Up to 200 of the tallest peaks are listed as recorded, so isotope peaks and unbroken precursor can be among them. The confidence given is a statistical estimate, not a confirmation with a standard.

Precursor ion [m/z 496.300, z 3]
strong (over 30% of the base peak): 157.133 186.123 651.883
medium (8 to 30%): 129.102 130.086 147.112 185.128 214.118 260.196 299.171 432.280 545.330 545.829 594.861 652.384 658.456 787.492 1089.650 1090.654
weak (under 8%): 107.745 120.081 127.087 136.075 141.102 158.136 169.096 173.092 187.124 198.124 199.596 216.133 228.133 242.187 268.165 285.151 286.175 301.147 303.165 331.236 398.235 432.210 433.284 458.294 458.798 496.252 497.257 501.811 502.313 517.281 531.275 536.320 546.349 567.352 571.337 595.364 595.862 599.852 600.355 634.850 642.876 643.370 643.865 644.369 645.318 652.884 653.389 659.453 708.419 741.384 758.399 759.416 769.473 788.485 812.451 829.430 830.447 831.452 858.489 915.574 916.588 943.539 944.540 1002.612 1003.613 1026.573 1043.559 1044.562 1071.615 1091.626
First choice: AINVSSKEILTALK [very high, 99%]
Modifications: none; Elemental formula: C66H119N17O21; Bonds covered: 12 of 13; Protein match: Translation initiation factor IF-2 (infB, A0ABM5LWF1); Order not shown by the fragments: none
Fragment assignments: y1 at 147.112, y2 at 260.196, y3 at 331.236, y4 at 432.280, y6 at 658.456, y7 at 787.492, y8 at 915.574, y8^2+ at 458.294, y9 at 1002.612, y9^2+ at 501.811, y10 at 1089.650, y10^2+ at 545.330, y11^2+ at 594.861, y12^2+ at 651.883, y13^2+ at 708.419, b2 at 185.128, b3 at 299.171, b4 at 398.235, b8 at 829.430, y1-H2O at 129.102, y1-NH3 at 130.086, y2-H2O at 242.187, y7-H2O at 769.473, y10-H2O^2+ at 536.320, y12-H2O^2+ at 642.876, y12-NH3^2+ at 643.370, a2 at 157.133, int. TA at 173.092, int. NV-CO at 186.123, int. SK-H2O at 198.124, int. NV at 214.118, int. SK at 216.133, int. IN at 228.133, int. LTA-H2O at 268.165, int. LTA at 286.175, int. NVS at 301.147, int. SSK at 303.165, int. SSKE at 432.210, a2 isotope at 158.136, int. NV-CO isotope at 187.124, y4 isotope at 433.284, y8^2+ isotope at 458.798, y9^2+ isotope at 502.313, y10^2+ isotope at 545.829, y11^2+ isotope at 595.364, y11^2+ 2nd isotope at 595.862, y12^2+ isotope at 652.384, y12^2+ 2nd isotope at 652.884, y12^2+ 3rd isotope at 653.389, y9 isotope at 1003.613, y10 isotope at 1090.654

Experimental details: The origin of the sample is Bacillus atrophaeus ATCC 9372. The sample: strain: ATCC 9372; material: spores; extract: SDS-PAGE single band, trypsin digest. The peptides come from proteins digested with trypsin. Mass spectrometer: Q Exactive HF.